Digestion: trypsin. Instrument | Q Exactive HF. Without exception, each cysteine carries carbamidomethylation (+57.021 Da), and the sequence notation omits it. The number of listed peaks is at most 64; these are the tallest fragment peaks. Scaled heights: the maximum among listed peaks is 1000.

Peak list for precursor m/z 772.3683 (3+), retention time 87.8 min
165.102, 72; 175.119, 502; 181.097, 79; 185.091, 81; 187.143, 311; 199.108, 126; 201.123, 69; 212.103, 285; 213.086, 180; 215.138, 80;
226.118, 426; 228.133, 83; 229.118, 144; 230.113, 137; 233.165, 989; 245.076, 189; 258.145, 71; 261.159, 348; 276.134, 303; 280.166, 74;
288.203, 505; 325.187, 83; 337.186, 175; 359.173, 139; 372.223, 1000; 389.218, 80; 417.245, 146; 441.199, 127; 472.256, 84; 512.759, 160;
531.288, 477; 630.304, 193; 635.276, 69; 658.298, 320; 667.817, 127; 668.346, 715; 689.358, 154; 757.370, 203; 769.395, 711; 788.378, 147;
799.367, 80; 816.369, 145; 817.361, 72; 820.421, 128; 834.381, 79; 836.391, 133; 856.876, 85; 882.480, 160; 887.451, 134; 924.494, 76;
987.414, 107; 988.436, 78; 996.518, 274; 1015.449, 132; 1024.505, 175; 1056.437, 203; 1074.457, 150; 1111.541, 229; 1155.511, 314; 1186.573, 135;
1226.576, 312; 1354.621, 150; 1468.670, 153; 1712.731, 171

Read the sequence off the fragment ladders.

Precursor m/z 772.3683 at 3+ works out to 2314.083 Da neutral mass.

y ladder (C-terminus first), start = water + proton (19.018):
y1 175.119: +156.101 = R
y2 288.203: +113.084 = L/I
y3 417.245: +129.042 = E
y4 531.288: +114.043 = N
y5 668.346: +137.058 = H
y6 769.395: +101.049 = T
y7 882.480: +113.085 = L/I
y8 996.518: +114.038 = N
y9 1111.541: +115.023 = D
y10 1226.576: +115.035 = D
y11 1354.621: +128.045 = Q
y12 1468.670: +114.049 = N
y14 1712.731: +244.061 = a gap that could be D + E
MH+ - last y ion: 602.36 = residues left unassigned

From a start of one proton (1.007), the b ions read from the N-terminal end:
b2 261.159: +260.152 = a gap that could be F + L/I
b3 389.218: +128.059 = Q

Across the two ladders, b 389.218 to the complement of y 1712.731: 214.15 = a gap that could be L/I + T

What the steps support is [260.152]Q[214.15][244.061]NQDDNLTHNELR; they leave the rest open. Leu and Ile weigh the same, so both are written L.

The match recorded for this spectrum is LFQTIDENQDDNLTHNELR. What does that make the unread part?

260.152 Da is LF, whose residues add up to 260.152.
214.15 Da is TI, whose residues add up to 214.132.
244.061 Da is DE, whose residues add up to 244.070.
The peptide's calculated mass is 2314.083 Da.

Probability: 99%
Annotated peaks:
233.17	a2
668.35	y5
769.40	y6
288.20	y2
175.12	y1
531.29	y4
261.16	b2
1226.58	y10
187.14	internal TI-CO
276.13	internal FQ
212.10	internal QT-H2O
996.52	y8
1111.54	y9
245.08	internal DE
1712.73	y14
882.48	y7
1468.67	y12
1354.62	y11
417.25	y3
229.12	internal ID
230.11	internal QT
856.88	y14^2+
472.26	b4-H2O
228.13	internal NL
389.22	b3
799.37	y13^2+
215.14	internal TI
201.12	internal ID-CO